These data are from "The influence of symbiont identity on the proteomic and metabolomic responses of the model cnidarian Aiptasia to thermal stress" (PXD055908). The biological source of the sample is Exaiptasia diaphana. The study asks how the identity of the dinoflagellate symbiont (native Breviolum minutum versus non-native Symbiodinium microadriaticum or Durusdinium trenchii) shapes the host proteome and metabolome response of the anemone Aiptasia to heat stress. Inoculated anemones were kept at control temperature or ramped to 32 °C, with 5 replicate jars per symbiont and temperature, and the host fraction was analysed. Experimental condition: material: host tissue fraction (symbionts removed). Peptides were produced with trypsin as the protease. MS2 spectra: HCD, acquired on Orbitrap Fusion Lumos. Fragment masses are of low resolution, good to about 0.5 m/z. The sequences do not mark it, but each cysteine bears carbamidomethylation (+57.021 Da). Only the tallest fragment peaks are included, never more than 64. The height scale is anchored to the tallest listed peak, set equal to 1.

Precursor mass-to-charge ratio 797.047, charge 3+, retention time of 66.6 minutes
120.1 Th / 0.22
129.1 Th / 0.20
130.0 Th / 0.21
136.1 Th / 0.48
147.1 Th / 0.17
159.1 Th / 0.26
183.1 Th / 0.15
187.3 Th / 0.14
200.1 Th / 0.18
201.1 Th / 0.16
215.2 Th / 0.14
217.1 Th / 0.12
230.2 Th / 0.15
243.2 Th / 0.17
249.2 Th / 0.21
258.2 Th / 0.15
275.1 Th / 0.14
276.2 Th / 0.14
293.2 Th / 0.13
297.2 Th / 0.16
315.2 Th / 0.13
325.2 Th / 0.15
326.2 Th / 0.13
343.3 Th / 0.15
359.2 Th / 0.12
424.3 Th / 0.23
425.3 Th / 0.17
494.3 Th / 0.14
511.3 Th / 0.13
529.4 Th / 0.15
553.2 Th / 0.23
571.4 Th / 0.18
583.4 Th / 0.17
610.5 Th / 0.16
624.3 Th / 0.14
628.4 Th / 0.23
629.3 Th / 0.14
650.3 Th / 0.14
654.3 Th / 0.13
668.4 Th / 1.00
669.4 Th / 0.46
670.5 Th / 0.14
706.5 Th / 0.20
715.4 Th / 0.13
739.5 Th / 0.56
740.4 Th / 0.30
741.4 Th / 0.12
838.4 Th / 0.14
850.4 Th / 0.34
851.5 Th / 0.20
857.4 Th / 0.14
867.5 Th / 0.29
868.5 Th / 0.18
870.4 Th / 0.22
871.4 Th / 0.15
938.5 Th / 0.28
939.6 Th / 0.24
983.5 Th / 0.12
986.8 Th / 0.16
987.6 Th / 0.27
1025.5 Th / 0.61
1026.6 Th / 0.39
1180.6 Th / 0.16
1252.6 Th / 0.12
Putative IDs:
1. AGTIWVNCYDALSAQAPFGGYK [high]
PTMs: only the fixed ones
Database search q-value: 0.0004
Protein match: aldehyde dehydrogenase (NAD(+)) (A0A913Y8K8)
Position in protein: 472-493
Species: Exaiptasia diaphana
Measured neutral mass: 2388.119 Da
Residues the ladder does not order: A1-G2, N7-D10, A11-L12, G19-Y21
Fragment matches:
147.1 y1
424.3 y4
571.4 y5
668.4 y6
739.5 y7
867.5 y8
938.5 y9
1025.5 y10
129.1 b2
230.2 b3
343.3 b4
529.4 b5
628.4 b6
1180.6 b10
983.5 b18(2+)
850.4 y8-NH3
325.2 b4-H2O
511.3 b5-H2O
610.5 b6-H2O
120.1 immonium F
136.1 immonium Y
159.1 immonium W
669.4 y6 13C
740.4 y7 13C
851.5 y8-NH3 13C
868.5 y8 13C
1026.6 y10 13C